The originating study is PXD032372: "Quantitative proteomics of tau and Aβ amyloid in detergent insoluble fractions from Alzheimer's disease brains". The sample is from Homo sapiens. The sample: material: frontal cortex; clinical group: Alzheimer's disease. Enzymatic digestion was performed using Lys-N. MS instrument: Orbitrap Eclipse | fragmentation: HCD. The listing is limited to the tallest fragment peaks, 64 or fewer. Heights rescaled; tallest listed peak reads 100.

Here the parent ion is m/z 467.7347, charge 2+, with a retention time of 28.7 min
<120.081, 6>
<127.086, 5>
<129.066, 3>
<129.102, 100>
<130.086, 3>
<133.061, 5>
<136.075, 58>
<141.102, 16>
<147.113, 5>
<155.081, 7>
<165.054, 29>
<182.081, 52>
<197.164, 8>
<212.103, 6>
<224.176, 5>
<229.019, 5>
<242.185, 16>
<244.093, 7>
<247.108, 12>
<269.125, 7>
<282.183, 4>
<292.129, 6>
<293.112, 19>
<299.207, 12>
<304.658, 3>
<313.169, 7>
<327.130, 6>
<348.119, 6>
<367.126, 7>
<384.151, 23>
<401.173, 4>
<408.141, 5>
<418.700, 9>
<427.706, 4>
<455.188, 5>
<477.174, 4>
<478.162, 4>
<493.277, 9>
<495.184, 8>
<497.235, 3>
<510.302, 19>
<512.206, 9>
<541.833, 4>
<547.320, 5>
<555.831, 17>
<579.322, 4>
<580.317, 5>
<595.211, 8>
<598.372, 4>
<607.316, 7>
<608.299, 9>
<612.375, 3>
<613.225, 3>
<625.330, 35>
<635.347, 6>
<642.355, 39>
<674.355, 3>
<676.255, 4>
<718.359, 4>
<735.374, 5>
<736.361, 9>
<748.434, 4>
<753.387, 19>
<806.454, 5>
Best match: KLGPNDQY
Certainty: 0.99
Modifications: none
Monoisotopic mass: 933.4556 Da
Intensity explained: 50%
Bond coverage: 5 of 7
Taxon: Homo sapiens
Peak labels: 136.08 Y immonium | 182.08 y1 | 625.33 b6 | 384.15 int GPND | 293.11 y2-NH3 | 753.39 b7 | 510.30 b5 | 242.19 b2 | 299.21 b3 | 493.28 b5-NH3 | 736.36 b7-NH3 | 608.30 b6-NH3 | 155.08 int GP | 607.32 b6-H2O | 269.13 int GPN | 244.09 int DQ | 313.17 b6(2+) | 212.10 int PN | 292.13 y2-H2O | 327.13 int PND | 455.19 int PNDQ | 408.14 y3-NH3 | 224.18 b2-H2O | 735.37 b7-H2O | 127.09 int GP-CO | 282.18 b3-NH3 | 676.26 y6-NH3 | 304.66 b6-NH3(2+)